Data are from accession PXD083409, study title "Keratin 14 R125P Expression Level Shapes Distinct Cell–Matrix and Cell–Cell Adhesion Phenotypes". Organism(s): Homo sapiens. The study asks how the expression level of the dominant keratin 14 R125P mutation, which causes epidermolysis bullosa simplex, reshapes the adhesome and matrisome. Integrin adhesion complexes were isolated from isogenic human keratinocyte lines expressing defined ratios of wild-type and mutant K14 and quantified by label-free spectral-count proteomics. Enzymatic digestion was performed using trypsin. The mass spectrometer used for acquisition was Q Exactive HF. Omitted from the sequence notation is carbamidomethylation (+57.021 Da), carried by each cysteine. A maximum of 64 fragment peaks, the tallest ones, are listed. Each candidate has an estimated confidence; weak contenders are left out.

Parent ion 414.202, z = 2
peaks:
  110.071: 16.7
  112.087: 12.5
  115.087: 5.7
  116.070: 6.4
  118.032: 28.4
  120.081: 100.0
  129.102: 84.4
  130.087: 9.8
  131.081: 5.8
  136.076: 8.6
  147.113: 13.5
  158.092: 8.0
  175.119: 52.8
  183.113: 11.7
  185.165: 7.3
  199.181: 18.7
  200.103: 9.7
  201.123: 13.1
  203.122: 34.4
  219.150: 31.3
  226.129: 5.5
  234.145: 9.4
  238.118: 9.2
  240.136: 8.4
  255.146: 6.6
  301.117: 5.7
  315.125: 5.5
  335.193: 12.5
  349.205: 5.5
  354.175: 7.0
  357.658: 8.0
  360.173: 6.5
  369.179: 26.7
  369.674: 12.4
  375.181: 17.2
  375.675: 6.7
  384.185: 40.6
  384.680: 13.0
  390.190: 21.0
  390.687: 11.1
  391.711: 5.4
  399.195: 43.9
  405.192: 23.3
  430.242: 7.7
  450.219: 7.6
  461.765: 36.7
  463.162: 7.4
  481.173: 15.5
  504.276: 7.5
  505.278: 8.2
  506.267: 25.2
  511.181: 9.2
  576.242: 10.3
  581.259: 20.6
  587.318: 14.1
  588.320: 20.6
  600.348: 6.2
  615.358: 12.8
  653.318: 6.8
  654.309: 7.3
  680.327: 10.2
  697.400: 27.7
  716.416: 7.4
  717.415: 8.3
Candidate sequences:
- FVMDTSK	99%
Modifications: none; Elemental formula: C36H58N8O12S; Backbone bonds with an ion: 6 of 6; Protein: Tensin-4 (TNS4, Q8IZW8); Protein positions: 441-447; Species: Homo sapiens; Order taken from the database: none
Annotation: {"120.081": "immonium F", "129.102": "y1-H2O", "130.087": "y1-NH3", "147.113": "y1", "219.150": "a2", "234.145": "y2", "335.193": "y3", "360.173": "b3-H2O", "450.219": "y4", "581.259": "y5", "680.327": "y6"}